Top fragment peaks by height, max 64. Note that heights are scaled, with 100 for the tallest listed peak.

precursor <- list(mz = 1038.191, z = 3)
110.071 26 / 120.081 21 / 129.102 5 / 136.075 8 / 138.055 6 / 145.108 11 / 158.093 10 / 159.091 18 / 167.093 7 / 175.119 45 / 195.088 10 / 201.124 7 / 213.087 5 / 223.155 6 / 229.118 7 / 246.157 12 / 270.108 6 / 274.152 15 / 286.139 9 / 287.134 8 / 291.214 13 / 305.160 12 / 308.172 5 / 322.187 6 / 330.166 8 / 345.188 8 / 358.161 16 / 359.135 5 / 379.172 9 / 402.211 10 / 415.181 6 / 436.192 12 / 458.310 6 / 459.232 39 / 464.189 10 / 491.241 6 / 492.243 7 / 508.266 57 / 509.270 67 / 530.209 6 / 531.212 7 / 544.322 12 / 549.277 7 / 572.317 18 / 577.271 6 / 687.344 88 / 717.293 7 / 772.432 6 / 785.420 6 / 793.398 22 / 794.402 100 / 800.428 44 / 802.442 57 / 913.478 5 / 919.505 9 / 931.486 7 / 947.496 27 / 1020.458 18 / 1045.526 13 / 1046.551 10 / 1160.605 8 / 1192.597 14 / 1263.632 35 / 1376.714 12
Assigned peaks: y1 +R 175.119, y8 802.442, y9 +E 931.486, y10 +N 1045.526, y11 +F 1192.597, y12 +A 1263.632, y13 +I 1376.714, b1 +[iTRAQ4plex]-E 274.152, b2 +A 345.188, b3 +G 402.211, b4 +G 459.232, b5 +I 572.317, b6 +D 687.344, b7 +L 800.428, b8 +F 947.496, b11 +VGG 1160.605, y1-NH3 158.093, y8-NH3 785.420, y9-H2O 913.478, a1 246.157, a5 544.322, a7 772.432, a8 919.505, internal GH-CO 167.093, internal GH 195.088, internal SL 201.124, internal PD 213.087, internal ID 229.118, internal GPD 270.108, internal GID 286.139, internal GHI 308.172, internal HIA 322.187, imm H 110.071, imm F 120.081, whole tag 145.108
Candidates, best first:
* [iTRAQ4plex]-EAGGIDLFVGGIGPDGHIAFNEPGSSLVSR, 0.90
PTMs: an iTRAQ 4-plex tag on the N-terminus
Matched intensity: 57%
Backbone bonds with an ion: 16 of 29
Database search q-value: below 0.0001
Order not shown by the fragments: V9-G11, I12-H17, P23-S29

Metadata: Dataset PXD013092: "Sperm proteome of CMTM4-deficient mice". The biological source of the sample is Mus musculus. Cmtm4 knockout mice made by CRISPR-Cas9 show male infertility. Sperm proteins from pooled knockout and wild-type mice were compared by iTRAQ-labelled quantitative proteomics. Peptides were generated by digestion with trypsin. For these measurements the instrument was Q Exactive.